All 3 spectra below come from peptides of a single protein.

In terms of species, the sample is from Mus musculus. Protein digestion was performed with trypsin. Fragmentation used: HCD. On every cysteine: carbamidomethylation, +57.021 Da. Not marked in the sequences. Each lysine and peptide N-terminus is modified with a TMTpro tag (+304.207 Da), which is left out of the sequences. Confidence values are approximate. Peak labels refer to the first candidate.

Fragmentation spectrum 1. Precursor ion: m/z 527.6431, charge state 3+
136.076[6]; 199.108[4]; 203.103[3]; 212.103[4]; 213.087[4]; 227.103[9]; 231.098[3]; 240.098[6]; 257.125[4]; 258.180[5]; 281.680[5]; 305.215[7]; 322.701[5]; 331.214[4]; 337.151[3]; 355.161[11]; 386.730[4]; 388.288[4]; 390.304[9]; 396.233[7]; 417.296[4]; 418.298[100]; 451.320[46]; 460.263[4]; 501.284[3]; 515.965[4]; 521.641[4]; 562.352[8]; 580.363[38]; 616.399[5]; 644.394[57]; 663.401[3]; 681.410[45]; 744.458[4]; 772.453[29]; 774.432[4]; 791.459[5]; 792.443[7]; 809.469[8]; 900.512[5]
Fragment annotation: 451.320 (y1 +K), 580.363 (y2 +E), 681.410 (y3 +T), 809.469 (y4 +Q), 418.298 (b1 +L), 644.394 (b3 +PE), 772.453 (b4 +Q), 900.512 (b5 +Q), 562.352 (y2-H2O), 281.680 (y2-H2O++), 663.401 (y3-H2O), 791.459 (y4-H2O), 792.443 (y4-NH3), 396.233 (y4-H2O++), 460.263 (y5-H2O++), 390.304 (a1), 616.399 (a3), 744.458 (a4), 521.641 (precursor-H2O+++), 199.108 (int. PE-CO), 203.103 (int. TE-CO), 213.087 (int. TE-H2O), 227.103 (int. PE), 231.098 (int. TE), 257.125 (int. QQ), 337.151 (int. PEQ-H2O), 355.161 (int. PEQ), 305.215 (intact tag)
First choice: LPEQQTEK, 99%

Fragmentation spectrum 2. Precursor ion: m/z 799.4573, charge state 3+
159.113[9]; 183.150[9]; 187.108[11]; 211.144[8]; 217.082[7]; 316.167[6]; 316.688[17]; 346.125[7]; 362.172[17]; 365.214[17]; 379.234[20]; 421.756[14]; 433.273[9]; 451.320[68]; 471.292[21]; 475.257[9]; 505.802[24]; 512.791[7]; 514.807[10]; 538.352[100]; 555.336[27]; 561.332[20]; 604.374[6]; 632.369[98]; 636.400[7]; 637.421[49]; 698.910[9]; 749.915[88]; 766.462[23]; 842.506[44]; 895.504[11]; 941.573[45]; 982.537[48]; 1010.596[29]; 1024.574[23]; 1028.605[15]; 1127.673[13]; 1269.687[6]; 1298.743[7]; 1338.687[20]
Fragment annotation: 451.320 (y1 +K), 538.352 (y2 +S), 637.421 (y3 +V), 766.462 (y4 +E), 895.504 (y5 +E), 982.537 (y6 +S), 1269.687 (y9 +STV), 433.273 (b1 +Q), 561.332 (b2 +Q), 632.369 (b3 +A), 842.506 (b5 +PL), 941.573 (b6 +V), 1028.605 (b7 +S), 1127.673 (b8 +V), 1010.596 (b7-H2O), 604.374 (a3), 159.113 (int. VS-CO), 183.150 (int. PL-CO), 187.108 (int. VS), 211.144 (int. PL), 217.082 (int. SE), 346.125 (int. SEE)
First choice: QQAPLVSVSTVSEEVSK, 99%

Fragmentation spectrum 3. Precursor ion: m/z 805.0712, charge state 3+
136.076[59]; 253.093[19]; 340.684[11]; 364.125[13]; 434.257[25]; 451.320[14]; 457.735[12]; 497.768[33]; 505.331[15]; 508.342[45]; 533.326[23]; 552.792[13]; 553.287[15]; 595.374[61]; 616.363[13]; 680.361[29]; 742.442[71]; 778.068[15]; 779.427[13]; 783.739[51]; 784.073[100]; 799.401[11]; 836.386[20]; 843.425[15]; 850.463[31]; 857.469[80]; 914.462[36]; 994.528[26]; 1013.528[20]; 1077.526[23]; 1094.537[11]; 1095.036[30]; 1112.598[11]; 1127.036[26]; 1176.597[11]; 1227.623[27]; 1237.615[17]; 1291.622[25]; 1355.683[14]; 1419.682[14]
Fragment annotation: 451.320 (y1 +K), 508.342 (y2 +G), 595.374 (y3 +S), 742.442 (y4 +F), 857.469 (y5 +D), 994.528 (y6 +H), 497.768 (y6++), 1237.615 (y8 +DQ), 434.257 (b1 +E), 533.326 (b2 +V), 680.361 (b3 +M[Oxidation]), 843.425 (b4 +Y), 914.462 (b5 +A), 1077.526 (b6 +Y), 1176.597 (b7 +V), 1291.622 (b8 +D), 1419.682 (b9 +Q), 836.386 (b11++ +HD), 552.792 (y7-H2O++), 553.287 (y7-NH3++), 616.363 (b3-CH4SO), 779.427 (b4-CH4SO), 850.463 (b5-CH4SO), 1013.528 (b6-CH4SO), 1112.598 (b7-CH4SO), 1227.623 (b8-CH4SO), 1355.683 (b9-CH4SO), 505.331 (a2), 783.739 (precursor-CH4SO+++), 799.401 (precursor-NH3+++), 253.093 (int. HD), 136.076 (immonium Y), 784.073 (precursor-CH4SO+++ iso1)
First choice: EVM[Oxidation]YAYVDQHDFSGK, 99%

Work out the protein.
Brefeldin A-inhibited guanine nucleotide-exchange protein 1 (Arfgef1, G3X9K3).